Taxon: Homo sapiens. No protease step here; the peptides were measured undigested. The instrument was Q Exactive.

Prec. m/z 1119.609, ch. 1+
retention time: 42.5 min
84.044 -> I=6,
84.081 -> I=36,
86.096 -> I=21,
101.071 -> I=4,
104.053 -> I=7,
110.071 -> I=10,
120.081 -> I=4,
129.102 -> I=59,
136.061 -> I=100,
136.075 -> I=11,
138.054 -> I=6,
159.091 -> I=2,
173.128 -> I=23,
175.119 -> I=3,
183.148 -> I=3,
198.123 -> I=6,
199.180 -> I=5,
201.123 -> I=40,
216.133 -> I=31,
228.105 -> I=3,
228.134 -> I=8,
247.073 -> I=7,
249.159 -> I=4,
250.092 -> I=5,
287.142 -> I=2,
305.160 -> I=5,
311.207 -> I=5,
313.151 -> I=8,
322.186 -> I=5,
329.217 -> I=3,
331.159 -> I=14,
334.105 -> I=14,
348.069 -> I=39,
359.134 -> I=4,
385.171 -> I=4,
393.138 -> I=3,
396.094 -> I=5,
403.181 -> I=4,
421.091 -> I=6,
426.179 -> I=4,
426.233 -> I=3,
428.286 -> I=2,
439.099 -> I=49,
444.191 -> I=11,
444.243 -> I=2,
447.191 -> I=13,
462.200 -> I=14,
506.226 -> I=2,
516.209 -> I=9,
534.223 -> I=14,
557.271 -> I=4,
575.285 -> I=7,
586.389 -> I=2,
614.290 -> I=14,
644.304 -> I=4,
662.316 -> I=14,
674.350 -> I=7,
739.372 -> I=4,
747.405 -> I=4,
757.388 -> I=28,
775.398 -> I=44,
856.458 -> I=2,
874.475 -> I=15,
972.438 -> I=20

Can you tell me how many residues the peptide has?
10 residues in total.

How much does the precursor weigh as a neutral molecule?
1118.602 Da; that is (m/z − 1.00728) times 1.

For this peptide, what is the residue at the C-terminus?
Valine (V).

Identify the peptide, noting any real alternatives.
TVMDSKIVQV
Confidence: confident

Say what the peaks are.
{"y5": 586.389, "b2": 201.123, "b4": 447.191, "b5": 534.223, "b6": 662.316, "b7": 775.398, "b8": 874.475, "y2-H2O": 228.134, "b5-H2O": 516.209, "b6-H2O": 644.304, "b7-H2O": 757.388, "b8-H2O": 856.458, "a2": 173.128, "a5": 506.226, "a7": 747.405, "int. SKI-H2O": 311.207, "int. DSK-H2O": 313.151, "int. SKI": 329.217, "int. DSK": 331.159, "int. MDS": 334.105, "int. SKIV": 428.286, "int. DSKI": 444.243, "int. MDSK": 462.200, "immonium Q-NH3": 84.044, "immonium K-NH3": 84.081, "immonium L/I": 86.096, "immonium Q": 101.071, "immonium M": 104.053}

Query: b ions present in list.
b2, b4, b5, b6, b7 and b8.

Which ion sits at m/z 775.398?
For m/z 775.398, the assignment is b7: the first 7 residues (TVMDSKI), charge 1+.

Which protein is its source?
Importin subunit alpha-5 (KPNA1, P52294), residues 433 to 442; the same sequence is also encoded elsewhere (other genes: 2).